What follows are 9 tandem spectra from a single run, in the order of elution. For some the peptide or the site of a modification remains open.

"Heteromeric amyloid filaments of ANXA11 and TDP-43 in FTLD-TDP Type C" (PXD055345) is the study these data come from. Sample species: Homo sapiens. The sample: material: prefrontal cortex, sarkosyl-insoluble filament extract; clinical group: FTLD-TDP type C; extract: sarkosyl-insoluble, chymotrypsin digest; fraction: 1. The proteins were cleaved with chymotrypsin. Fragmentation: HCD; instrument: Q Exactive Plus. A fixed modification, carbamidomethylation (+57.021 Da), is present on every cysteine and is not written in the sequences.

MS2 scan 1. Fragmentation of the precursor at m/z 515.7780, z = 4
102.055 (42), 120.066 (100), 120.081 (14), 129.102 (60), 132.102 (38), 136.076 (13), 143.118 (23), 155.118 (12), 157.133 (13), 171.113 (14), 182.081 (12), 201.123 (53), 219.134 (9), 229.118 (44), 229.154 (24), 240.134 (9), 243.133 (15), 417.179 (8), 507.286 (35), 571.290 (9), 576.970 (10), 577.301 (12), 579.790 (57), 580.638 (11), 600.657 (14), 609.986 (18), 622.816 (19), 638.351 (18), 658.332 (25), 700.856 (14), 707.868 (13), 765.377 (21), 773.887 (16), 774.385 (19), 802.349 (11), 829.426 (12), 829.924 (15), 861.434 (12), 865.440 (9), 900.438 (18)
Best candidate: DLVKERSSQDLEEKVAIT (90%)
From protein: 2-oxoglutarate dehydrogenase-like, mitochondrial (OGDHL, Q9ULD0)
Position in protein: 897-914
Neutral mass: 2059.083 Da
Ions assigned: {"y(1)-H2O": 102.055, "y(1)": 120.066, "VA-CO internal": 143.118, "VA internal": 171.113, "a(2)": 201.123, "b(2)": 229.118, "LE internal": 243.133, "b(10) 2+": 579.790, "b(16) 3+": 609.986, "b(12) 2+": 700.856, "b(13) 2+": 765.377, "b(14) 2+": 829.426, "b(14) 2+ isotope": 829.924}

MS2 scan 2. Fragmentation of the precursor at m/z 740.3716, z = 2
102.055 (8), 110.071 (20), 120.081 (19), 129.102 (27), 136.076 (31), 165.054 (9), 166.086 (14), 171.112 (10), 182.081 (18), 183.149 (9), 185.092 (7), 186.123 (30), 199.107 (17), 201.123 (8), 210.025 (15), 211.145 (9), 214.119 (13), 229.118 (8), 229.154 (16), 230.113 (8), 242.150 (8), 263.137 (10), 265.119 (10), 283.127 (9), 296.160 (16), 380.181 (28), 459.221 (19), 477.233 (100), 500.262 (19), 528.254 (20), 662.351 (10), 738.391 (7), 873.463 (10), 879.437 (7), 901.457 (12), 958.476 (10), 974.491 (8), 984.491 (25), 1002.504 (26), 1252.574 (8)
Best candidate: YINHPLYTPPTY at M+1 (99%)
From protein: Very-long-chain enoyl-CoA reductase (TECR, Q9NZ01)
Position in protein: 178-189
Neutral mass: 1478.729 Da (M+1 peak)
Ions assigned: {"imm(H)": 110.071, "imm(Y)": 136.076, "TP-CO internal": 171.112, "y(1)": 182.081, "PL-CO internal": 183.149, "TP internal": 199.107, "PL internal": 211.145, "y(2)-H2O": 265.119, "y(2)": 283.127, "TPP internal": 296.160, "y(3)": 380.181, "y(4)-H2O": 459.221, "y(4)": 477.233, "a(4)": 500.262, "b(4)": 528.254, "b(6)": 738.391, "a(7)": 873.463, "b(7)": 901.457, "b(8)-H2O": 984.491, "b(8)": 1002.504}

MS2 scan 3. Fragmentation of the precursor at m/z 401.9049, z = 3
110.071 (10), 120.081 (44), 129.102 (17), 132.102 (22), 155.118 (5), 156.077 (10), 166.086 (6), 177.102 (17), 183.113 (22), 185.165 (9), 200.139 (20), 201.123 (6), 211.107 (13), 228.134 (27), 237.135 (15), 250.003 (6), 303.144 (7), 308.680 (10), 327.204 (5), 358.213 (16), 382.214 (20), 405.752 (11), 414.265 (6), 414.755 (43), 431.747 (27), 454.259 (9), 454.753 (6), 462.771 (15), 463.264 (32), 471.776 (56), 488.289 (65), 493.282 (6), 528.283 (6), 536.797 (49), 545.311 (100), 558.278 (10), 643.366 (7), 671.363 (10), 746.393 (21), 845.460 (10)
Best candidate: LNLVAVRRDF at M+1 (99%)
From protein: MTRF1L release factor glutamine methyltransferase (HEMK1, Q9Y5R4)
Position in protein: 315-324
Neutral mass: 1202.693 Da (M+1 peak)
Ions assigned: {"imm(F)": 120.081, "y(1)": 166.086, "a(2)": 200.139, "b(2)-NH3": 211.107, "b(2)": 228.134, "NLV internal": 327.204, "y(6) 2+": 382.214, "y(7) 2+": 431.747, "y(8) 2+": 488.289, "y(9)-NH3 2+": 536.797, "y(9) 2+": 545.311, "y(6)-NH3": 746.393, "y(7)-NH3": 845.460}

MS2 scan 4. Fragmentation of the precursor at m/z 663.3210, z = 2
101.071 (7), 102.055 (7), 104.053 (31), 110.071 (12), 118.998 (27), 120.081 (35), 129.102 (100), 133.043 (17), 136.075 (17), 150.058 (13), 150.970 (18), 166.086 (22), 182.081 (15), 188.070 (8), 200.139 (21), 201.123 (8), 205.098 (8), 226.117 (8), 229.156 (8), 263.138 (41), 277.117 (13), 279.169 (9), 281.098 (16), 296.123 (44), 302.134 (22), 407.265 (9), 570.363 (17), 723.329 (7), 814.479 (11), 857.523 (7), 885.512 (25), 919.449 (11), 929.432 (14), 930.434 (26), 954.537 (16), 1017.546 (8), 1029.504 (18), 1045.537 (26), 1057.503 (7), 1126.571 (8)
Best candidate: GLRITTTAACMM (90%)
Neutral mass: 1324.627 Da
Ions assigned: {"imm(M)": 104.053, "imm(C(cam))": 133.043, "y(1)": 150.058, "y(2)": 281.098, "b(8)": 814.479, "a(9)": 857.523, "b(9)": 885.512, "a(10)": 1017.546, "b(10)": 1045.537}

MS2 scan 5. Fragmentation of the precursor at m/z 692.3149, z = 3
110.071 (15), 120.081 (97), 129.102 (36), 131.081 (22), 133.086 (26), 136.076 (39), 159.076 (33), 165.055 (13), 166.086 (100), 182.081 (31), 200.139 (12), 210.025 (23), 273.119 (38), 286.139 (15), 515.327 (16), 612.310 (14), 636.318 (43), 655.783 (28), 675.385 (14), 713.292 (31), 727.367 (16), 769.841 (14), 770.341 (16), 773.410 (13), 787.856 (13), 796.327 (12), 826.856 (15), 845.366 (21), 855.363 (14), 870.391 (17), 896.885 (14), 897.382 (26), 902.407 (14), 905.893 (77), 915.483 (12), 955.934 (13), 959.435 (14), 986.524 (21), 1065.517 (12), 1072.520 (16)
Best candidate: TGNLDGEDHAAERTVEDVF (90%)
From protein: Small ribosomal subunit protein uS3m (MRPS24, Q96EL2)
Position in protein: 73-91
Neutral mass: 2073.923 Da
Ions assigned: {"imm(H)": 110.071, "imm(F)": 120.081, "a(2)": 131.081, "b(2)": 159.076, "y(1)": 166.086, "b(3)": 273.119, "LDG internal": 286.139, "y(14) 2+": 787.856, "y(15) 2+": 845.366, "b(17)-H2O 2+": 896.885, "b(17)-NH3 2+": 897.382, "b(17) 2+": 905.893, "y(9)": 1065.517}

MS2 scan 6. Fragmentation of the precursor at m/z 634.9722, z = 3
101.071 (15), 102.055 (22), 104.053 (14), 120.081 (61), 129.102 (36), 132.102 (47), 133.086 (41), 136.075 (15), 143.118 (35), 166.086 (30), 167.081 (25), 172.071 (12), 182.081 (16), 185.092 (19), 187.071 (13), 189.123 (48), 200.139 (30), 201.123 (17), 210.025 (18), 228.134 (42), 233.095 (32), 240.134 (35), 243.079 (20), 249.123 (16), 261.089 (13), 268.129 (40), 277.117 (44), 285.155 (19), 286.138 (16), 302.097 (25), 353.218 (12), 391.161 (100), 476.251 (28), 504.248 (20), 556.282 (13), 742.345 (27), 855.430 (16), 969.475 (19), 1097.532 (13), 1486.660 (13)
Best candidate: EMEQNLRQGVDADINGL at M+1 (90%)
From protein: Keratin, type I cytoskeletal 9 (KRT9, P35527)
Position in protein: 244-260
Neutral mass: 1901.895 Da (M+1 peak)
Ions assigned: {"imm(Q)": 101.071, "a(1)": 102.055, "imm(M)": 104.053, "y(1)": 132.102, "y(2)": 189.123, "a(2)": 233.095, "b(2)-H2O": 243.079, "b(2)": 261.089, "y(3)-H2O": 285.155, "y(3)-NH3": 286.138, "DAD internal": 302.097, "y(9)-H2O": 855.430, "b(13)": 1486.660}

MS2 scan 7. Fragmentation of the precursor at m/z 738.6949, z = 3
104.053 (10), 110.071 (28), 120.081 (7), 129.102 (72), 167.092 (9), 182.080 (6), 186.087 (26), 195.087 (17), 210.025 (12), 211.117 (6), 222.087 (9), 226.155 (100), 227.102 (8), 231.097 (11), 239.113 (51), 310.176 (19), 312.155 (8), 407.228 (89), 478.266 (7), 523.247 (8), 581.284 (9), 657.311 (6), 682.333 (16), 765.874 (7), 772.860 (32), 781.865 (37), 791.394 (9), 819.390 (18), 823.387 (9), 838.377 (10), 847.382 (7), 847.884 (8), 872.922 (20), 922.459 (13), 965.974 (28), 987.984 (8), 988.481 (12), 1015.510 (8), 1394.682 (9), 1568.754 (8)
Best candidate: THGCILHPELTTDSMIPKY at M+1 (99%)
From protein: Ganglioside-induced differentiation-associated protein 1-like 1 (GDAP1L1, Q96MZ0)
Position in protein: 158-176
Neutral mass: 2213.063 Da (M+1 peak)
Ions assigned: {"imm(M)": 104.053, "imm(H)": 110.071, "HG-CO internal": 167.092, "y(1)": 182.080, "HG internal": 195.087, "a(2)": 211.117, "PK internal": 226.155, "PE internal": 227.102, "b(2)": 239.113, "y(2)": 310.176, "y(3)": 407.228, "b(9) 2+": 523.247, "PELTTD internal": 657.311, "b(6)": 682.333, "b(14)-H2O 2+": 772.860, "b(14) 2+": 781.865, "a(7)": 791.394, "b(7)": 819.390, "b(15)-H2O 2+": 838.377, "b(15) 2+": 847.382, "b(15) 2+ isotope": 847.884, "y(17) 2+": 987.984, "y(17) 2+ isotope": 988.481, "y(12)": 1394.682}

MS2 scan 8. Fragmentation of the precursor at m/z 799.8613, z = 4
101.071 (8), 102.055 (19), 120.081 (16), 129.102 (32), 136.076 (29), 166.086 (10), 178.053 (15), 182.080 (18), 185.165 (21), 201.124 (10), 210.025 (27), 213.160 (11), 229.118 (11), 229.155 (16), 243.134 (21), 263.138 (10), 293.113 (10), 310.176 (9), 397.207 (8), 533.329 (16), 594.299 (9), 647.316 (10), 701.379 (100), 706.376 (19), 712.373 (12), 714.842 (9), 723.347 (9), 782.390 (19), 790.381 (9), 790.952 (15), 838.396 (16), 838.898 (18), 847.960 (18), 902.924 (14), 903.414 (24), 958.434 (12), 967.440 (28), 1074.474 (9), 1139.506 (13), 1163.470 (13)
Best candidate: VLNN[Deamidated]GQYEEDVEETEQNLDEAKHAEKY at M+1 (70%) or VLN[Deamidated]NGQYEEDVEETEQNLDEAKHAEKY at M+1 (15%) or something unlisted (15%)
From protein: Ras GTPase-activating protein nGAP (RASAL2, Q9UJF2)
Position in protein: 963-989
Neutral mass: 3195.416 Da (M+1 peak)
Ions assigned under the best match: {"imm(Q)": 101.071, "imm(E)": 102.055, "imm(Y)": 136.076, "y(1)": 182.080, "a(2)": 185.165, "b(2)": 213.160, "y(2)": 310.176, "y(5)": 647.316, "y(12)-NH3 2+": 714.842, "y(12) 2+": 723.347, "b(7)": 790.381, "y(14) 2+": 838.396, "y(14) 2+ isotope": 838.898, "y(15) 2+": 902.924, "y(16)-H2O 2+": 958.434, "y(16) 2+": 967.440, "y(18) 2+": 1074.474, "b(10)": 1163.470}

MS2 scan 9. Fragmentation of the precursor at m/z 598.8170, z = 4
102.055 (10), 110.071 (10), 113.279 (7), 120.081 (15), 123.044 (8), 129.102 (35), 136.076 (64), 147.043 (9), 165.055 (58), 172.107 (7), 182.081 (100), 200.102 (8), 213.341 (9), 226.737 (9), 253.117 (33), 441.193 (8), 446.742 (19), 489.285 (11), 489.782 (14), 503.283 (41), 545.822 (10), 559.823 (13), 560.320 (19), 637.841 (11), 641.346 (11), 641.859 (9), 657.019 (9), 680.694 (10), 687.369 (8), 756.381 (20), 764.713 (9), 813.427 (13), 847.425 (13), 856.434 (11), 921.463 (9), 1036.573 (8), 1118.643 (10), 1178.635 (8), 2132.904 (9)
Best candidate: RDNGKHALIIYDDLSKQAVAY at M+2 (90%)
From protein: ATP synthase F(1) complex subunit alpha, mitochondrial (ATP5F1A, P25705)
Position in protein: 301-321
Neutral mass: 2391.239 Da (M+2 peak)
Ions assigned: {"imm(H)": 110.071, "imm(Y)": 136.076, "QA-CO internal": 172.107, "y(1)": 182.081, "QA internal": 200.102, "y(2)": 253.117, "b(8) 2+": 446.742, "b(9) 2+": 503.283, "b(10) 2+": 559.823, "b(10) 2+ isotope": 560.320, "b(11) 2+": 641.346, "b(13) 2+": 756.381, "b(15)-H2O 2+": 847.425, "b(15) 2+": 856.434, "b(10)": 1118.643}